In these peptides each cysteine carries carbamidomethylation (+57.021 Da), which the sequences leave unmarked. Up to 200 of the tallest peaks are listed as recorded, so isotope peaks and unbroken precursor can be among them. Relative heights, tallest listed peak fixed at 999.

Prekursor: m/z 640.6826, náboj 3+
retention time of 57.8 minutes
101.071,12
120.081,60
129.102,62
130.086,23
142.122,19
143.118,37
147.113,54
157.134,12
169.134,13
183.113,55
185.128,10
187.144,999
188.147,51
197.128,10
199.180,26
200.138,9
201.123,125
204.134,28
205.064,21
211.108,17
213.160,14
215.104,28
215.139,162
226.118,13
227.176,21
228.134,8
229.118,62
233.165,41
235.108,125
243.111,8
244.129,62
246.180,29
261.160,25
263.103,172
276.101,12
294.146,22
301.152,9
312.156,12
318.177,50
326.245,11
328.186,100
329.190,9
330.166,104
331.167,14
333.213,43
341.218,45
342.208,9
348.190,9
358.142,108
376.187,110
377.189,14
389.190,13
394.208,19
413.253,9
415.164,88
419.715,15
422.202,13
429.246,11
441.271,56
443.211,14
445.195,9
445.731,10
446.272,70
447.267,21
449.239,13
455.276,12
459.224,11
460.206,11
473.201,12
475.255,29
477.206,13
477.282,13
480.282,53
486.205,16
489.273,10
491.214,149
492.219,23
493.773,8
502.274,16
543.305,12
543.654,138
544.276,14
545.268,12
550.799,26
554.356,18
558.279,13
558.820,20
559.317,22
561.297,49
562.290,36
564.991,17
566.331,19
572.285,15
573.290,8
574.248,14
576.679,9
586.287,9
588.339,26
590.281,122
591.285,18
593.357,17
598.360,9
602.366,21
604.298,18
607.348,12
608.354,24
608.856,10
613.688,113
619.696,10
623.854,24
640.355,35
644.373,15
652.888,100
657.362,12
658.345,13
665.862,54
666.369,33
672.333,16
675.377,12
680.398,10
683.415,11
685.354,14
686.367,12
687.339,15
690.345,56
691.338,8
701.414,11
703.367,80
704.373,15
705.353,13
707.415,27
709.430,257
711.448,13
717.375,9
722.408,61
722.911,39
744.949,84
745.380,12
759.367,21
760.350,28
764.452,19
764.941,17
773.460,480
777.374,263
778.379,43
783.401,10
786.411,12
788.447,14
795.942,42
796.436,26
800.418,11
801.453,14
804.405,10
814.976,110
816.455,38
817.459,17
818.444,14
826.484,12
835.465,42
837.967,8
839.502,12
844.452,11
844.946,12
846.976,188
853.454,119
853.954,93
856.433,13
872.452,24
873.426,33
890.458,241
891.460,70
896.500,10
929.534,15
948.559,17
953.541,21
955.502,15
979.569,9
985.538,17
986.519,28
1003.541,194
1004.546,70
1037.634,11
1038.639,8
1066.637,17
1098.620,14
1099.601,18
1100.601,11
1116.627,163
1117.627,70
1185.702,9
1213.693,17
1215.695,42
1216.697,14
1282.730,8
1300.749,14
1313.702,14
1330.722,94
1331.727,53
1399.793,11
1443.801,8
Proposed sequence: TLDFIDVLLLSEDKNGK
Est. probability: 0.99
Molecular formula: C86H142N20O29
Monoisotopic mass: 1919.0252 Da
Explained intensity: 60%
Cleavages seen: 15 of 16
Measured neutral mass: 1919.026 Da
Fragment assignments:
Imm-F: 120.081
y1-H2O: 129.102
y1-NH3: 130.086
y1: 147.113
int(LS-H2O): 183.113
a2: 187.144
a2 iso1: 188.147
b2-H2O: 197.128
int(LL-CO): 199.180
int(LS): 201.123
y2: 204.134
int(VL): 213.160
int(DV): 215.104
b2: 215.139
int(LL): 227.176
int(LD): 229.118
int(FI-CO): 233.165
int(DF-CO): 235.108
int(DK): 244.129
int(FI): 261.160
int(DF): 263.103
y3-NH3: 301.152
b3-H2O: 312.156
y3: 318.177
int(VLL): 326.245
int(IDV): 328.186
int(IDV) iso1: 329.190
b3: 330.166
b3 iso1: 331.167
int(LDF): 376.187
int(LDF) iso1: 377.189
y7++: 389.190
y4-NH3: 429.246
int(IDVL): 441.271
int(LSED): 445.195
y8++: 445.731
y4: 446.272
b4-H2O: 459.224
int(SEDK): 460.206
int(FIDV): 475.255
int(LDFI): 489.273
int(DFID): 491.214
int(DFID) iso1: 492.219
y9++: 502.274
y5-NH3: 544.276
y10++: 558.820
y10++ iso1: 559.317
y5: 561.297
y11++: 608.354
y11++ iso1: 608.856
y12++: 665.862
y12++ iso1: 666.369
y6-H2O: 672.333
b6-H2O: 687.339
y6: 690.345
y13++: 722.408
y13++ iso1: 722.911
y7-H2O: 759.367
y7-NH3: 760.350
y7: 777.374
y7 iso1: 778.379
b7-H2O: 786.411
y14++: 795.942
y15-H2O++: 844.452
y15++: 853.454
y15++ iso1: 853.954
y8-H2O: 872.452
y8-NH3: 873.426
y8: 890.458
y8 iso1: 891.460
y9-H2O: 985.538
y9-NH3: 986.519
y9: 1003.541
y9 iso1: 1004.546
y10-H2O: 1098.620
y10-NH3: 1099.601
y10-NH3 iso1: 1100.601
y10: 1116.627
y10 iso1: 1117.627
y11: 1215.695
y11 iso1: 1216.697
y12-NH3: 1313.702
y12: 1330.722
y12 iso1: 1331.727
y13: 1443.801

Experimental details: Conditions of this sample: run type: standard. Tandem mass spectra were obtained by HCD. Source: synthetic peptides.